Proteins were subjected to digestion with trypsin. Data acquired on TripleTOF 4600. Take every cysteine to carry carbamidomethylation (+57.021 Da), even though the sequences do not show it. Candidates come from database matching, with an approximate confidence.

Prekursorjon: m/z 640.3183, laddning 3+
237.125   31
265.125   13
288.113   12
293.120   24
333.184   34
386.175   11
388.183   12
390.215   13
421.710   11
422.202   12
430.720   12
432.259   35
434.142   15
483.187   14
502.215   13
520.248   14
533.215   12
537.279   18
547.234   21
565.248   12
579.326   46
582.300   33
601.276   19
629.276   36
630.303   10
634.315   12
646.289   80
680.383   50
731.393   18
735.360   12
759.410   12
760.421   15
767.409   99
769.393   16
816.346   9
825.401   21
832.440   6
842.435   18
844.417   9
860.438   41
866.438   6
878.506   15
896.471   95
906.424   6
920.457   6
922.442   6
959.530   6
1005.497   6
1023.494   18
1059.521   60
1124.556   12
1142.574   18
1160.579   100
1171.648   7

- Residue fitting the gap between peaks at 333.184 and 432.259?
  The gap amounts to 99.075; the matching residue is valine (V) at residue mass 99.068.

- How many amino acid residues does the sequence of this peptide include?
  Number of residues: 17.

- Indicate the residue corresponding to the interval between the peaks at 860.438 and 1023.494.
  The gap comes to 163.056. The residue that fits is tyrosine (Y), residue mass 163.063.

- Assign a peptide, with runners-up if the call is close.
  - LM(ox)DGNVITYESTFVSAR | 99%

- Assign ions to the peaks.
  333.184 y3, 432.259 y4, 579.326 y5, 629.276 b6-NH3, 634.315 precursor-H2O 3+, 646.289 b6, 680.383 y6, 735.360 y13-NH3 2+, 767.409 y7, 860.438 b8, 896.471 y8, 1005.497 b9-H2O, 1023.494 b9, 1059.521 y9, 1142.574 y10-H2O, 1160.579 y10

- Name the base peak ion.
  Ion y10 is the peak at m/z 1160.579: the last 10 residues (TYESTFVSAR), charge 1+.

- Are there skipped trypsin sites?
  It has none.

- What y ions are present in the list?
  y3, y4, y5, y6, y7, y8, y9 and y10.

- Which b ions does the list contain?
  b6, b8 and b9.